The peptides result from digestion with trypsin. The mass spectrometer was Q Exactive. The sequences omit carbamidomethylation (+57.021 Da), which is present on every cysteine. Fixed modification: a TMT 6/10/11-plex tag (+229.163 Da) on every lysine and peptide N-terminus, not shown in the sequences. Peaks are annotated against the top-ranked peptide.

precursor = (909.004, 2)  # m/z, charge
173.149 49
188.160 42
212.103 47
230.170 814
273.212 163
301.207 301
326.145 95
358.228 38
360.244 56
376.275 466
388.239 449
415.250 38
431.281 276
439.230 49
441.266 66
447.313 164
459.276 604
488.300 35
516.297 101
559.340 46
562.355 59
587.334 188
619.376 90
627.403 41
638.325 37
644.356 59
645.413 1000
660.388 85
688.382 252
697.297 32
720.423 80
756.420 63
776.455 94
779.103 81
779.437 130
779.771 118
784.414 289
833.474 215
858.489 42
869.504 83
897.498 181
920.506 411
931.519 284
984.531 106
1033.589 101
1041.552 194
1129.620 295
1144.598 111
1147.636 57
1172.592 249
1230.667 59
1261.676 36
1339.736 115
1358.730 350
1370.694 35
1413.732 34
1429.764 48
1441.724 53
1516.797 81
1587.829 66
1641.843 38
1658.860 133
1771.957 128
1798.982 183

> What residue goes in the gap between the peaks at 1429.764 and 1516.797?
A difference of 87.033 is observed; it matches serine (S), residue mass 87.032.

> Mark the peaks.
y1 +K at 376.275, y2 +A at 447.313, y4 +PT at 645.413, y5 +M at 776.455, y6 +G at 833.474, y7 +S at 920.506, y8 +I at 1033.589, y9 +N at 1147.636, y10 +N at 1261.676, y11 +P at 1358.730, y12 +A at 1429.764, y13 +S at 1516.797, b1 +A at 301.207, b2 +S at 388.239, b3 +A at 459.276, b6 +PNN at 784.414, b7 +I at 897.498, b8 +S at 984.531, b9 +G at 1041.552, b10 +M at 1172.592, b12 +PT at 1370.694, b13 +A at 1441.724, y4-H2O at 627.403, y9-H2O at 1129.620, b3-H2O at 441.266, a1 at 273.212, a2 at 360.244, a3 at 431.281, a6 at 756.420, a7 at 869.504, a10 at 1144.598, a13 at 1413.732, internal-PN at 212.103, internal-PNN at 326.145, internal-PNNI at 439.230, whole tag at 230.170

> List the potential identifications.
  ASAPNNISGMPTAK [0.99]

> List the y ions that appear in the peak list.
y1, y2, y4, y5, y6, y7, y8, y9, y10, y11, y12 and y13.

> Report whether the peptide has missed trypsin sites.
The peptide contains none.

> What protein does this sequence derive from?
Efflux RND transporter permease subunit (D7S40_09055, A0A641A7L3), residues 282 to 295 (other genes whose proteins hold it: 8).